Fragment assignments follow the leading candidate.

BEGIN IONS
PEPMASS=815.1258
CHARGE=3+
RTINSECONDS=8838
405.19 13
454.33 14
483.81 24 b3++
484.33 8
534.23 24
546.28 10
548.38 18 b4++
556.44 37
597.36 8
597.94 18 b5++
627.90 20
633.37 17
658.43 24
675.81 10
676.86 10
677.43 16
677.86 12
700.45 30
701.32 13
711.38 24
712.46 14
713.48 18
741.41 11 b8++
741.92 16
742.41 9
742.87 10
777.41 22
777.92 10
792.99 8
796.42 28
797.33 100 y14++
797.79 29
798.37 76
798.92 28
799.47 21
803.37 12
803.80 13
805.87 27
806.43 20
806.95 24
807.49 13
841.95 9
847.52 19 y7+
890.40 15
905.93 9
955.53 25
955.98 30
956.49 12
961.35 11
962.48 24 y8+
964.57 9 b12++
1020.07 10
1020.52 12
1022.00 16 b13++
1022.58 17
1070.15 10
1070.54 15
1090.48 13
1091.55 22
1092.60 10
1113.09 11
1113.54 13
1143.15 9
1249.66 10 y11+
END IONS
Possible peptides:
- [+304.2054]-K[+304.2054]NDEVSSLDAFLDLIR, probability 0.99
Mods: an iTRAQ 8-plex tag on the N-terminus and an iTRAQ 8-plex tag on K1
Monoisotopic mass: 2442.3580 Da
Precursor error: -1.0 ppm
Observed mass: 2442.356 Da

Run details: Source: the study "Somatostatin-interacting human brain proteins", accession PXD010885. Source organism: Homo sapiens. Experimental condition: material: brain frontal lobe extract; clinical group: non-dementia postmortem; extract: streptavidin affinity capture eluate with biotinylated somatostatin peptide baits; mixed baits: SST28, SST14, SST14Δ7–10 control. The protease here was trypsin. Fragmentation was carried out by CID, with Orbitrap Fusion ETD as the instrument. Low-resolution MS/MS; allow 0.5 m/z on fragment masses.